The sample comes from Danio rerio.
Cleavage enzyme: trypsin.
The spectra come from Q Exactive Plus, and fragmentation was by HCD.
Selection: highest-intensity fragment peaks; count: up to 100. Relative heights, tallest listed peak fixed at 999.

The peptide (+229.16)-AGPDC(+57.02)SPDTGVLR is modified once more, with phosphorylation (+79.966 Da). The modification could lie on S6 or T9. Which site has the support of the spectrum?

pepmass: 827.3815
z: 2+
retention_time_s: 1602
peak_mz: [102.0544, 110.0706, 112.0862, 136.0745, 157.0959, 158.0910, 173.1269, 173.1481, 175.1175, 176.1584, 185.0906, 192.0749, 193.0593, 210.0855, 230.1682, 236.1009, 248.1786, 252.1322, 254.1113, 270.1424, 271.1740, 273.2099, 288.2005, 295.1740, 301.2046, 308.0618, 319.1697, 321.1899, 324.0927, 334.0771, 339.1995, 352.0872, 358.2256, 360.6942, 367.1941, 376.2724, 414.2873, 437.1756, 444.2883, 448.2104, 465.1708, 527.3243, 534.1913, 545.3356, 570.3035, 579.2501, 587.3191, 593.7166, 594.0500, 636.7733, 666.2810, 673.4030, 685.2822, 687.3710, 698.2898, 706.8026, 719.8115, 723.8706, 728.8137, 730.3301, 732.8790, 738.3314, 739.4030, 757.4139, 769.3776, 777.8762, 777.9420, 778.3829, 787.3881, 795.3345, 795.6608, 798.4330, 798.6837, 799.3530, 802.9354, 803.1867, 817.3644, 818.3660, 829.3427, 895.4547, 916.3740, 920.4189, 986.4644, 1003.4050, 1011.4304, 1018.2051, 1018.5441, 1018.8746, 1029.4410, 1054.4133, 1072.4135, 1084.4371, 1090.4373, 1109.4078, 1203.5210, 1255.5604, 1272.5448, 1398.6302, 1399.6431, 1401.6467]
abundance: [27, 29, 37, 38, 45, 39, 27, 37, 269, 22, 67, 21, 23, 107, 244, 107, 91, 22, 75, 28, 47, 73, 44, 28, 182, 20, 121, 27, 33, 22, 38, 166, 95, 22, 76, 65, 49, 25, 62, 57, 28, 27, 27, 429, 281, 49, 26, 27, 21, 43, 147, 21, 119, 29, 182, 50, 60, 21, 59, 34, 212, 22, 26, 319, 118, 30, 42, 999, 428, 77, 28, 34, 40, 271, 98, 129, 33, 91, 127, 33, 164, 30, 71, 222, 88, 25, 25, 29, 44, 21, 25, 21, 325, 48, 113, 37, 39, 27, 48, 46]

Site assignment: S6 ((+229.16)-AGPDC(+57.02)S(+79.97)PDTGVLR). Take y5 at 545.3356, y7 at 757.4139 and b8 at 1109.4078: this evidence fits S6 and not T9.

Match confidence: 99%
Explained peaks: y1 (175.1175) | y2 (288.2005) | y4 (444.2883) | y5 (545.3356) | y7 (757.4139) | y9 (1084.4371) | b1 (301.2046) | b2 (358.2256) | b4 (570.3035) | b5 (730.3301) | b8 (1109.4078) | y1-NH3 (158.0910) | y2-NH3 (271.1740) | y5-H2O (527.3243) | y7-H2O (739.4030) | y9-H3PO4 (986.4644) | y12-H3PO4 (1255.5604) | b6-H3PO4 (799.3530) | b8-H3PO4 (1011.4304) | a1 (273.2099) | p-H3PO4^2 (778.3829) | p-H2O^2 (818.3660) | imm R-NH3 (112.0862) | whole tag (230.1682)